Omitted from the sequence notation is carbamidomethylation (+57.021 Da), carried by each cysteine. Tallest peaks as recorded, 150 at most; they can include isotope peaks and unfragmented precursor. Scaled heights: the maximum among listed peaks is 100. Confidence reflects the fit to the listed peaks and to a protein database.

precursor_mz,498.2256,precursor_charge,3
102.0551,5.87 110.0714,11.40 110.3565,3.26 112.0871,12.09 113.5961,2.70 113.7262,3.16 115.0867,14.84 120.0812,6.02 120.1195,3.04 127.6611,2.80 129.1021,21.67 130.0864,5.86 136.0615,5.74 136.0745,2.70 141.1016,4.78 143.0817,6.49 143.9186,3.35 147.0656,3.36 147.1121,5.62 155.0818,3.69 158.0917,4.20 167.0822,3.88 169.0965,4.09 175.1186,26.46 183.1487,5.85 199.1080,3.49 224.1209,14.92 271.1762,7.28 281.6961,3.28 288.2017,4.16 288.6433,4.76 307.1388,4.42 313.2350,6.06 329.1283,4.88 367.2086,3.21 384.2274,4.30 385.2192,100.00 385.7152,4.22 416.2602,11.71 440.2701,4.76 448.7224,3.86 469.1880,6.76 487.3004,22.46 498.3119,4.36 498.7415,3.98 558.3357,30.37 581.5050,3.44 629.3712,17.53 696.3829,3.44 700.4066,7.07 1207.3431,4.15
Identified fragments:
102.0551	Imm-E
112.0871	Imm-R-17
141.1016	a2
158.0917	y1-17
169.0965	b2
175.1186	y1
271.1762	y2-17
288.2017	y2
329.1283	internal PAC
416.2602	y3
469.1880	b5-98
487.3004	y4
558.3357	y5
629.3712	y6
700.4066	y7
Sequences that fit:
1. APACS(+79.97)PEAAAAQLR, confident
Modifications: phosphorylation on S5; Calculated monoisotopic mass: 1491.6541 Da; Cleavages seen: 8 of 13; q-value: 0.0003; Organism: Homo sapiens; Stretches of unproven order: A1-P2, A3-E7

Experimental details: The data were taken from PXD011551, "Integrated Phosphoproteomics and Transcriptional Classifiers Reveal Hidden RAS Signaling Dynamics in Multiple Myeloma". The material is from Homo sapiens. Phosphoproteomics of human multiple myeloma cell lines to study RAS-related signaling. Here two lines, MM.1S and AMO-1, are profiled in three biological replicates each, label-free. Sample conditions: health: multiple myeloma; strain: MM.1S; extract: phosphopeptide enrichment (Fe3+-IMAC). Digest: trypsin. Run on Q Exactive Plus, fragmented with HCD.